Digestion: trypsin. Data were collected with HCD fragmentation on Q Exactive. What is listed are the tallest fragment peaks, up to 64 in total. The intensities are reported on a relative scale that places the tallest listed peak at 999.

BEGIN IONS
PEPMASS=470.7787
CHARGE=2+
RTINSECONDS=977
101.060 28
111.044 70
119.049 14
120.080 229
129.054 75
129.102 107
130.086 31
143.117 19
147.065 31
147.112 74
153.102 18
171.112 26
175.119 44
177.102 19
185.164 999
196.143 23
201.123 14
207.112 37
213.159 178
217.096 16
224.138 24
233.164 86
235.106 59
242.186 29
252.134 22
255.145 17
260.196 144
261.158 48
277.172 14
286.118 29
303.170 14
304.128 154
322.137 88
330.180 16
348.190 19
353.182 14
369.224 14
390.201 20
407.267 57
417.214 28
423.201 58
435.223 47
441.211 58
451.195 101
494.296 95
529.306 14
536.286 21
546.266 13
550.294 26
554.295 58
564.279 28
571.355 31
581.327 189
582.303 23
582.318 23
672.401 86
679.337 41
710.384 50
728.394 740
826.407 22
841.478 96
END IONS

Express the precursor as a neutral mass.
First m/z − 1.00728, then × 2: 939.543 Da.

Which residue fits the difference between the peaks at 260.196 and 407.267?
Difference 147.071, in line with phenylalanine (F) (residue mass 147.068).

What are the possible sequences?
{"VIFSSFLK": "very strong"}

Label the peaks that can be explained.
imm F at 120.080, y1-H2O at 129.102, y1-NH3 at 130.086, y1 at 147.112, a2 at 185.164, int FS-CO at 207.112, b2 at 213.159, int FS-H2O at 217.096, int IF-CO at 233.164, int FS at 235.106, y2-H2O at 242.186, y2 at 260.196, int IF at 261.158, int FSS-H2O at 304.128, int FSS at 322.137, int IFS-H2O at 330.180, int IFS at 348.190, y3 at 407.267, int IFSS at 435.223, y4 at 494.296, y5 at 581.327, y6-H2O at 710.384, y6 at 728.394, y7 at 841.478

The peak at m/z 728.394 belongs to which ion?
Ion: y6. m/z: 728.394. Corresponds to the last 6 residues (FSSFLK), charge 1+.

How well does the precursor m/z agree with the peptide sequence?
The computed m/z is 470.7788; the error is therefore -0.1 ppm.

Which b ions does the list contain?
b2.

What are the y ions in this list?
y1, y2, y3, y4, y5, y6 and y7.